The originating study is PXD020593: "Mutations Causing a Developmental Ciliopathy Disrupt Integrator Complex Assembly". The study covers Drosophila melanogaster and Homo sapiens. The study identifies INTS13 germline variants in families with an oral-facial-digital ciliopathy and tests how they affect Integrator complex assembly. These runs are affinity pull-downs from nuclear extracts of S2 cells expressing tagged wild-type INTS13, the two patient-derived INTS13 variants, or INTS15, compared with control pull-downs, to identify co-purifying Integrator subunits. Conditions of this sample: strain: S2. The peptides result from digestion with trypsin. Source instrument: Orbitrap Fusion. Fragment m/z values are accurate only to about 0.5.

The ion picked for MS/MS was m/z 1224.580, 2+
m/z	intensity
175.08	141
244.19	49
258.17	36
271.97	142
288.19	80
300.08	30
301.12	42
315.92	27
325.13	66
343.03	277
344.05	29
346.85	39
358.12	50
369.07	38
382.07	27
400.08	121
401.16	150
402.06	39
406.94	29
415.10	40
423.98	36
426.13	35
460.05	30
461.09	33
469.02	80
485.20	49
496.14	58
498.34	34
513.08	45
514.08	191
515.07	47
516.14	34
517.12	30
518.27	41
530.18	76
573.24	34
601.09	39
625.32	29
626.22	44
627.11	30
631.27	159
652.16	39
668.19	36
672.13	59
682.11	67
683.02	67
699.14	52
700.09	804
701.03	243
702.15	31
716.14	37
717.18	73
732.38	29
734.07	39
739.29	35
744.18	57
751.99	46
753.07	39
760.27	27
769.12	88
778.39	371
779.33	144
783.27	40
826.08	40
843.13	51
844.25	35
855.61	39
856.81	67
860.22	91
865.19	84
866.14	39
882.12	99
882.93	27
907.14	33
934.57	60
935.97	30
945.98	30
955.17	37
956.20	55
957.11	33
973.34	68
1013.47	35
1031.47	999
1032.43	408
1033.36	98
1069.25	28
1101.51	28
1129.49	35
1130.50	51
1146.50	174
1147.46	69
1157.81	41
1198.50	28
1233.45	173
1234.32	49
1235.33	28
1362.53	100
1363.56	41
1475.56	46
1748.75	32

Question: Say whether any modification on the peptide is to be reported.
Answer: Yes, the peptide bears acetylation on the N-terminus and carbamidomethylation on C8.

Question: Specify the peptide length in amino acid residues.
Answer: Residue count: 22.

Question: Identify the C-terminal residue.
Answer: Arginine, written R.

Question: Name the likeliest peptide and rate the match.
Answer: [+42.0106]-GDGAGNWC[+57.0215]LIESDPGVFTELIR
Certainty: almost certain

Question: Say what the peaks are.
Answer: [(175.08, "y1"), (288.19, "y2"), (401.16, "y3"), (530.18, "y4"), (631.27, "y5"), (778.39, "y6"), (934.57, "y8"), (1031.47, "y9"), (1146.50, "y10"), (1233.45, "y11"), (1362.53, "y12"), (1748.75, "y15"), (271.97, "b3"), (343.03, "b4"), (400.08, "b5"), (514.08, "b6"), (700.09, "b7"), (860.22, "b8"), (973.34, "b9"), (760.27, "y6-H2O"), (1013.47, "y9-H2O"), (1129.49, "y10-NH3"), (325.13, "b4-H2O"), (382.07, "b5-H2O"), (496.14, "b6-H2O"), (682.11, "b7-H2O"), (843.13, "b8-NH3"), (955.17, "b9-H2O"), (956.20, "b9-NH3"), (1069.25, "b10-NH3"), (672.13, "a7"), (402.06, "y3 M+1"), (515.07, "b6 M+1"), (701.03, "b7 M+1"), (779.33, "y6 M+1"), (844.25, "b8-NH3 M+1"), (957.11, "b9-NH3 M+1"), (1032.43, "y9 M+1"), (1147.46, "y10 M+1"), (1234.32, "y11 M+1"), (1363.56, "y12 M+1")]

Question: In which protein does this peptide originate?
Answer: Ubiquitin carboxyl-terminal hydrolase (Uch-L5, Q9XZ61, Drosophila melanogaster), residues 2 to 23.

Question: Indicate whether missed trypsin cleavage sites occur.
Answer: Missed cleavages: none.

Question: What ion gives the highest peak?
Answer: Identity of m/z 1031.47: y9 - the last 9 residues (PGVFTELIR), charge 1+.